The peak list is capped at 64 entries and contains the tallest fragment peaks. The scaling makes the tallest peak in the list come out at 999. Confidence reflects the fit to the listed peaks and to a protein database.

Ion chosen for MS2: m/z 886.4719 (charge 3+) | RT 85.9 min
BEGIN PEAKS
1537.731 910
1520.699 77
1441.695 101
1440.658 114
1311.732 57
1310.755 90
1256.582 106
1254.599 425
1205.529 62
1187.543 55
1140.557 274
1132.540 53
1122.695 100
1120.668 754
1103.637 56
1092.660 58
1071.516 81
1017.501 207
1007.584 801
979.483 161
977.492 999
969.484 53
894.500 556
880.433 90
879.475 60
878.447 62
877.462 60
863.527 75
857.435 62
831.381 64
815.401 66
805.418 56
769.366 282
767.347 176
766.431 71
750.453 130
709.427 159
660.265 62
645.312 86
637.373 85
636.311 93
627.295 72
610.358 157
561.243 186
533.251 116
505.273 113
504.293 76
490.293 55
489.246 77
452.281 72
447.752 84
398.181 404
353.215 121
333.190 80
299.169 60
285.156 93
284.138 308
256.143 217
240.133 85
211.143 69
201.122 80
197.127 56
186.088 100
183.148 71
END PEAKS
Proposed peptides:
1) KEPVGVVGQIIPWNYPIMMTAWK - 99%
Mods: none; Chemical formula: C126H193N29O30S2; Monoisotopic mass: 2656.3910 Da; Mass error: +1.1 ppm; Intensity explained: 77%; Protein: Aldehyde dehydrogenase domain-containing protein (A0A7M7QWC3); Order not fixed by the main ion series: K1-G5, T20-A21, W22-K23
Identified fragments:
BEGIN PEAKS
1537.731 910 <y12>
1520.699 77 <y12-NH3>
1441.695 101 <?>
1440.658 114 <y11>
1311.732 57 <?>
1310.755 90 <?>
1256.582 106 <?>
1254.599 425 <y10>
1205.529 62 <?>
1187.543 55 <?>
1140.557 274 <y9>
1132.540 53 <?>
1122.695 100 <?>
1120.668 754 <b11>
1103.637 56 <b11-NH3>
1092.660 58 <?>
1071.516 81 <?>
1017.501 207 <?>
1007.584 801 <b10>
979.483 161 <?>
977.492 999 <y8>
969.484 53 <?>
894.500 556 <b9>
880.433 90 <y7>
879.475 60 <?>
878.447 62 <?>
877.462 60 <b9-NH3>
863.527 75 <?>
857.435 62 <?>
831.381 64 <?>
815.401 66 <?>
805.418 56 <?>
769.366 282 <y12^2>
767.347 176 <y6>
766.431 71 <b8>
750.453 130 <?>
709.427 159 <b7>
660.265 62 <?>
645.312 86 <?>
637.373 85 <?>
636.311 93 <y5>
627.295 72 <?>
610.358 157 <b6>
561.243 186 <int PWNY>
533.251 116 <?>
505.273 113 <y4>
504.293 76 <b10^2>
490.293 55 <?>
489.246 77 <y8^2>
452.281 72 <int QIIP>
447.752 84 <b9^2>
398.181 404 <int PWN>
353.215 121 <int PVGV>
333.190 80 <y2>
299.169 60 <int GQI>
285.156 93 <?>
284.138 308 <int PW>
256.143 217 <b5^2>
240.133 85 <b2-H2O>
211.143 69 <int IP>
201.122 80 <?>
197.127 56 <int PV>
186.088 100 <int GQ>
183.148 71 <int IP-CO>
END PEAKS

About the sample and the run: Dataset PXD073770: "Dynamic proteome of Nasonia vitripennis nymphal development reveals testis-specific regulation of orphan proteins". Source species: Nasonia vitripennis. The proteins had been digested by trypsin. Instrument for these spectra: Q Exactive HF.